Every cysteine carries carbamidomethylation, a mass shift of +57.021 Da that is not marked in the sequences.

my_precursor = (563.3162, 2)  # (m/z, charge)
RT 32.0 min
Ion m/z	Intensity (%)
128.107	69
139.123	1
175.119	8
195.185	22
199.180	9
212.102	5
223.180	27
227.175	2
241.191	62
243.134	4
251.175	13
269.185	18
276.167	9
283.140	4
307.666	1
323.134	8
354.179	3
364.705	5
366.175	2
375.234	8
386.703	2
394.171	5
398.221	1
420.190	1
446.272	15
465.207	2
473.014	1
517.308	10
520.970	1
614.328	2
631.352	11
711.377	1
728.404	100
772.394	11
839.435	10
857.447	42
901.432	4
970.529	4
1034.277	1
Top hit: [Acetyl]-LIEPNAAVTR
Chance of being right: 99%
Other possibilities: n/a
Modifications: acetylation on the N-terminus | Theoretical neutral mass: 1124.6190 Da | Bonds covered: 9 of 9 | Neutral mass: 1124.618 Da
Fragment matches:
mz,ion
175.119,y1
276.167,y2
375.234,y3
446.272,y4
517.308,y5
631.352,y6
728.404,y7
364.705,y7^2
857.447,y8
970.529,y9
269.185,b2
614.328,y6-NH3
307.666,y6-NH3^2
711.377,y7-NH3
839.435,y8-H2O
251.175,b2-H2O
128.107,a1
241.191,a2
212.102,int(PN)
243.134,int(IE)
283.140,int(PNA)
354.179,int(PNAA)

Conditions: Sample from Homo sapiens. The proteins had been digested by trypsin. The technique used to fragment the peptides was HCD.